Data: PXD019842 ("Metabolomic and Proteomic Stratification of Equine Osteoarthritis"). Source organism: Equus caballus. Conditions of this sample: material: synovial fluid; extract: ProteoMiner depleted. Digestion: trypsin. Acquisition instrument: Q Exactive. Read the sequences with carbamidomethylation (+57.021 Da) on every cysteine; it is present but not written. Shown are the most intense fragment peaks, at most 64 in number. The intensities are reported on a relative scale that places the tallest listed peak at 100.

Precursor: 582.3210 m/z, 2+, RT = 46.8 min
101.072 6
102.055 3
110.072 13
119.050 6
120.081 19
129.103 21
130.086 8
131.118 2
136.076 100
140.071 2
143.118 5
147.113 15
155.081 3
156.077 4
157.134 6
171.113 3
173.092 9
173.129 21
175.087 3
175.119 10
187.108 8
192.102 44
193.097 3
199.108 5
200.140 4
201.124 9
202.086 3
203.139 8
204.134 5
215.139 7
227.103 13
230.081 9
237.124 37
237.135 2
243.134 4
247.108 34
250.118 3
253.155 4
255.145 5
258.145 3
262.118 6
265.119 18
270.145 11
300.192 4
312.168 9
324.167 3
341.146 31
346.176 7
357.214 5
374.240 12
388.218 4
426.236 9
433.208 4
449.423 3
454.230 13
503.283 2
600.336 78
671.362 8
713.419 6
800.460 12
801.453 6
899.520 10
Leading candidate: YTVSIPENLK 0.99
Mods: none
Elemental formula: C53H86N12O17
Calculated mass: 1162.6234 Da
Precursor error: +3.5 ppm
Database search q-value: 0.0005
From protein: Cytoplasmic aconitate hydratase (ACO1, A0A9L0STE1)
Position in protein: 952-961
Neutral mass: 1162.627 Da
Peak labels:
147.113: y1+
374.240: y3+
503.283: y4+
600.336: y5+
713.419: y6+
357.214: y6++
800.460: y7+
899.520: y8+
265.119: b2+
129.103: y1-H2O+
130.086: y1-NH3+
247.108: b2-H2O+
346.176: b3-H2O+
433.208: b4-H2O+
237.124: a2+
173.129: internal TV-CO
187.108: internal VS
199.108: internal PE-CO
201.124: internal TV
227.103: internal PE
300.192: internal VSI
341.146: internal PEN
454.230: internal IPEN
102.055: imm E
136.076: imm Y